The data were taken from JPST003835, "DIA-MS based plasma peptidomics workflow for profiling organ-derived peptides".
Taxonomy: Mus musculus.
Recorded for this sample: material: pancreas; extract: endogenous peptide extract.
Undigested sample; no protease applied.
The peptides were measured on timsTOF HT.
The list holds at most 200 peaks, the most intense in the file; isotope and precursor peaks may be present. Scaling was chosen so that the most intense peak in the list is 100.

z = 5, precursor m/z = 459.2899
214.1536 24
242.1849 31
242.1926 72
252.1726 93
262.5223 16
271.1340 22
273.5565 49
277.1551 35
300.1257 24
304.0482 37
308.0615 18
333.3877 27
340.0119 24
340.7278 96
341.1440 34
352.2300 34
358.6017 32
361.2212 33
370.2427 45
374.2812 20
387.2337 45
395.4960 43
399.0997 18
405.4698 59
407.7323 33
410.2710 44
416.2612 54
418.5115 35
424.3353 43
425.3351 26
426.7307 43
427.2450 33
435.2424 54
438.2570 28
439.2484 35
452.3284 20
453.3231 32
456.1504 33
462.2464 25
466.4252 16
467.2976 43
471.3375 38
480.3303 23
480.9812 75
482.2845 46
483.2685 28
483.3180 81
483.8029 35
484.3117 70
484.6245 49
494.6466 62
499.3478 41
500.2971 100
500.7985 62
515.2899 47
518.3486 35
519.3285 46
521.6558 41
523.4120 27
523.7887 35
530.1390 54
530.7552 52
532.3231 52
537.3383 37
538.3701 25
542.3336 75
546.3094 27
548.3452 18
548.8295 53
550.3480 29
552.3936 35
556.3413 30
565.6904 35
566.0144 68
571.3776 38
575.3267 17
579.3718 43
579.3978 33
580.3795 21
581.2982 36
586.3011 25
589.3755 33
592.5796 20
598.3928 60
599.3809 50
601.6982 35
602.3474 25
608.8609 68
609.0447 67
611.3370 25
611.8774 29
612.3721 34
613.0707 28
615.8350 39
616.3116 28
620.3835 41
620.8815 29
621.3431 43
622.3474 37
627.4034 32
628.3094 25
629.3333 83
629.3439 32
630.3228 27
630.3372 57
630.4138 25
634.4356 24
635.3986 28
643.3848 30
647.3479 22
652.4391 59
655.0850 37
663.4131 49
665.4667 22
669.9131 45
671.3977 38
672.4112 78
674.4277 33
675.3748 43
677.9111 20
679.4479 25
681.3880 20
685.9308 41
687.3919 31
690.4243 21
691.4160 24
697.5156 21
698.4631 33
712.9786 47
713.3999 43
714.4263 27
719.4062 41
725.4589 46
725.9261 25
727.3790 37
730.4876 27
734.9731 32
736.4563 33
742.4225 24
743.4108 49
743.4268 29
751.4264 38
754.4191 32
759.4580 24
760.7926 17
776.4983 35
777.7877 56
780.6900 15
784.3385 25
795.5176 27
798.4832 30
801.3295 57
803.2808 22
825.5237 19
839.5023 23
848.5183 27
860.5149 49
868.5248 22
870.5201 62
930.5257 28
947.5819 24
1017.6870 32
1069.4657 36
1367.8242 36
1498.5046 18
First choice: AIRSSNLKQLKKVEVPKLLQ
Conf.: 0.90
Modifications: none
Formula: C103H186N30O28
Theoretical neutral mass: 2291.4053 Da
Explained intensity: 13%
Bond coverage: 9 of 19
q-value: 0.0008
From protein: Leiomodin-1 (Lmod1, Q8BVA4)
Location: 576-595
Protein's organism: Mus musculus
Peaks accounted for:
598.3928 y5
515.2899 b5
629.3333 b6
742.4225 b7
870.5201 b8
556.3413 b10++
620.3835 b11++
1367.8242 b12
798.4832 b14++
565.6904 b15+++
484.3117 y4-NH3
611.3370 b6-H2O
427.2450 b8-NH3++
611.8774 b11-NH3++
725.4589 b13-NH3++
839.5023 b15-NH3++
714.4263 a7
620.8815 b11++ 13C
630.3372 b6 13C